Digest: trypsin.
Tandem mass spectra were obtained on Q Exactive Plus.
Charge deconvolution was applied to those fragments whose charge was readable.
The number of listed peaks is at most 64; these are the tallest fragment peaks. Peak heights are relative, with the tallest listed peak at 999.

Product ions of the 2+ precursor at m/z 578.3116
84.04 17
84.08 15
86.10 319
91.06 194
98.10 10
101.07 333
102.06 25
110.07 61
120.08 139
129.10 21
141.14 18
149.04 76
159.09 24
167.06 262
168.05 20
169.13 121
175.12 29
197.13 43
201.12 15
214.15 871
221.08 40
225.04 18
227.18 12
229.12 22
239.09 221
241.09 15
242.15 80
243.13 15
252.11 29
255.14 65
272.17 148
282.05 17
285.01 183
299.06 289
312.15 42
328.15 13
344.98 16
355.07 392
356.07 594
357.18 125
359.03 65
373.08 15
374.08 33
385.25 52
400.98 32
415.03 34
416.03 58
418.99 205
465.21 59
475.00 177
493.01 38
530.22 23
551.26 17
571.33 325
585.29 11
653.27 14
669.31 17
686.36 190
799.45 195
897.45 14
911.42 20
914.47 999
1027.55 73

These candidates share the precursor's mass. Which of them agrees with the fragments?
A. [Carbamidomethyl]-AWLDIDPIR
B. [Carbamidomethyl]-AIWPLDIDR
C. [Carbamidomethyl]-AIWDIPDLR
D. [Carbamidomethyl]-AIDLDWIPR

D, sequence [Carbamidomethyl]-AIDLDWIPR. Matches among the b and y ions: 3 for A, 4 for B, 4 for C and 11 for D.

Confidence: 85%
Annotation: 914.47: y7, 214.15: a2, 101.07: a1, 571.33: y4, 86.10: Imm-L/I, 799.45: y6, 686.36: y5, 272.17: y2, 357.18: b3, 242.15: b2, 1027.55: y8, 255.14: y2-NH3, 385.25: y3, 175.12: y1, 159.09: Imm-W, 530.22: int. DLDW, 229.12: int. ID, 201.12: int. ID-CO, 897.45: y7-NH3, 585.29: b5